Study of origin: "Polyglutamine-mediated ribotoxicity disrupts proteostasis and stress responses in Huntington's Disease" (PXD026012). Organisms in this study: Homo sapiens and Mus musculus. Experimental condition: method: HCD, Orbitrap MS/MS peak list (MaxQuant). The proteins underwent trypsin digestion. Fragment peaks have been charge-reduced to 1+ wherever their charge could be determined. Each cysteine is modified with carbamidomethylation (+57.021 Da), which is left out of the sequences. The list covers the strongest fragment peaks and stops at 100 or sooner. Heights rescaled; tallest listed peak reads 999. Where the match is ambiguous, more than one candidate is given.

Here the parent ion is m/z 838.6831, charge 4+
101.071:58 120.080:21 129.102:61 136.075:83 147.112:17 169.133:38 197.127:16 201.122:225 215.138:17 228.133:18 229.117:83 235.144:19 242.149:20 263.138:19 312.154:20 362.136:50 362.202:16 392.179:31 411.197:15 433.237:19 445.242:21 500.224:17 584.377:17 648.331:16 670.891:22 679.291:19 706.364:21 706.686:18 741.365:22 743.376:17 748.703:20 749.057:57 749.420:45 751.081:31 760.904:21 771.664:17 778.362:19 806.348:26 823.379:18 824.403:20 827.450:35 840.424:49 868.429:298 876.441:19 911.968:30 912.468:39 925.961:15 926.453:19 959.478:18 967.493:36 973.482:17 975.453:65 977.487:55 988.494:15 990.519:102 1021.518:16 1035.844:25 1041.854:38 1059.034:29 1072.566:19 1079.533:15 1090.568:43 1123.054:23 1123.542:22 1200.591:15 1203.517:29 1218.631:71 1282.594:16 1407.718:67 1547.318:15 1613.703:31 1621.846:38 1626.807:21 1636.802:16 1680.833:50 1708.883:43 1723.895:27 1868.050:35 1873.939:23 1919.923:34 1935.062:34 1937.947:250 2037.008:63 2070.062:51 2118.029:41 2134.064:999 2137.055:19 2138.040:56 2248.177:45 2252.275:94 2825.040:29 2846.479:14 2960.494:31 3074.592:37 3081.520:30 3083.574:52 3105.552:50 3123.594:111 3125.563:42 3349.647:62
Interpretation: DIYDQKLTLQPVDNSTISLQM(+15.99)GTNKVASQK [99%]
PTMs: oxidation on M21 | Formula: C143H239N39O51S | Error: +0.2 ppm | Cleavages seen: 16 of 29 | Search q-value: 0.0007 | Measured neutral mass: 3350.703 Da | Residues whose order the peaks leave open: D1-I2, D4-L7, S18-V26, S28-Q29
Peaks accounted for: imm. Q = 101.07; y1-H2O = 129.10; imm. Y = 136.08; y1 = 147.11; internal PV-CO = 169.13; internal PV = 197.13; a2 = 201.12; internal LT = 215.14; b2 = 229.12; internal LQ = 242.15; internal PVD = 312.15; y3 = 362.20; b3 = 392.18; y4 = 433.24; y14^2+ = 760.90; b7 = 876.44; y17^2+ = 911.97; y17^2+ M+1 = 912.47; b8-H2O = 959.48; b8 = 977.49; y28^3+ = 1041.85; y20-NH3^2+ = 1059.03; b9-H2O = 1072.57; b9 = 1090.57; y21-NH3^2+ = 1123.05; b10 = 1218.63; y13 = 1407.72; y15 = 1621.85; y16 = 1708.88; y18-CH4SO = 1873.94; y18-H2O = 1919.92; y18 = 1937.95; y19 = 2037.01; y20-CH4SO = 2070.06; y20 = 2134.06; y27 = 2960.49; y28-H2O = 3105.55; y28 = 3123.59